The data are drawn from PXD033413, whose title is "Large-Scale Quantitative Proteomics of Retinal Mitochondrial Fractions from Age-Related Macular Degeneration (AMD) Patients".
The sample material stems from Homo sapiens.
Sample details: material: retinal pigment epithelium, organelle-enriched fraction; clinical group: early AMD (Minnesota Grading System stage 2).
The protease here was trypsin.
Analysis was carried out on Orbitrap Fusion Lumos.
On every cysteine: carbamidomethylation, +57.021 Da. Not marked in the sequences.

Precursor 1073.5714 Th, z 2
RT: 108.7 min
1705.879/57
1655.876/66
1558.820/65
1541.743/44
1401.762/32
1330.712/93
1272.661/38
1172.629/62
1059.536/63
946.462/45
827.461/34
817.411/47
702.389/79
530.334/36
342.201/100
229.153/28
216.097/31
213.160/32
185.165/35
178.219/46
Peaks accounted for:
| m/z | ion |
|---|---|
| 185.17 | a2 |
| 213.16 | b2 |
| 342.20 | b3 |
| 530.33 | y4 |
| 702.39 | y6 |
| 817.41 | y7 |
| 946.46 | y8 |
| 1059.54 | y9 |
| 1172.63 | y10 |
| 1558.82 | y14 |
| 1705.88 | y15 |
Best match: IVEVFGTEVLLEN[Deamidated]GDINRK, probability 99%
PTMs: deamidation on N13; Formula: C95H156N24O32; Error: -1.6 ppm; Explained intensity: 60%; Cleavages seen: 10 of 18; Protein: Dephospho-CoA kinase domain-containing protein (DCAKD, Q8WVC6); Residues: 49-67; Organism: Homo sapiens; Measured neutral mass: 2145.128 Da; Residues the ladder does not order: I1-V2, G6-V9, G14-D15, I16-K19